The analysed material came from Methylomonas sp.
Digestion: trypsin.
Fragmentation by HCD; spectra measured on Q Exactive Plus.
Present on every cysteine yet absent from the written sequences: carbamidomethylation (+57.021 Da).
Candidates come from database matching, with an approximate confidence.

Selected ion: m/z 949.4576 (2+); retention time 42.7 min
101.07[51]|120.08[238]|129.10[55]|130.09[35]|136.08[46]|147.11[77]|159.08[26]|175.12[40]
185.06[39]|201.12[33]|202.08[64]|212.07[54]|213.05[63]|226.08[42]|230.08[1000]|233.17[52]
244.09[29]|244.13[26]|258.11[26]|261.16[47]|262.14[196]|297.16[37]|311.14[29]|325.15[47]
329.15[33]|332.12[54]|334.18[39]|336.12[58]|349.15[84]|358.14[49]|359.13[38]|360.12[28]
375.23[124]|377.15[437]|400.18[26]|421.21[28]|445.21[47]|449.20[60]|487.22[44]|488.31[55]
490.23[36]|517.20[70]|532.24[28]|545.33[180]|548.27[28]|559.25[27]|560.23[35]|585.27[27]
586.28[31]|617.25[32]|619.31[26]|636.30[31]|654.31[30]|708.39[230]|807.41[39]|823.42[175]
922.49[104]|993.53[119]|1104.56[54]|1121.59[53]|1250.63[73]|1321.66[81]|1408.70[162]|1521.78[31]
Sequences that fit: {"DNFLSAEQAVDYGLIDK": "90%"}
Mods: none
Precursor mass error: -5.2 ppm
Intensity explained: 85%
Backbone bonds with an ion: 15 of 16
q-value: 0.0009
Precursor neutral mass: 1896.901 Da
Order taken from the database: D1-N2
Ion assignments: {"b2": 230.08, "b3": 377.15, "Imm-F": 120.08, "y6": 708.39, "y2": 262.14, "y5": 545.33, "y7": 823.42, "y13": 1408.70, "y3": 375.23, "y9": 993.53, "y8": 922.49, "a3": 349.15, "y12": 1321.66, "y1": 147.11, "y11": 1250.63, "a2": 202.08, "b2-NH3": 213.05, "internal AVDY": 449.20, "internal DYG": 336.12, "y4": 488.31, "y1-H2O": 129.10, "y10-NH3": 1104.56, "b2-H2O": 212.07, "y10": 1121.59, "internal FL-CO": 233.17, "Imm-Q": 101.07, "internal FL": 261.16, "Imm-Y": 136.08, "internal YGL": 334.18, "b3-H2O": 359.13, "b4": 490.23, "y1-NH3": 130.09, "b5-NH3": 560.23, "internal AEQ": 329.15, "internal LS": 201.12, "y14": 1521.78, "internal AEQ-H2O": 311.14, "b3-NH3": 360.12, "b5-H2O": 559.25, "internal SA": 159.08, "y2-H2O": 244.13, "internal AEQA": 400.18, "internal EQ": 258.11}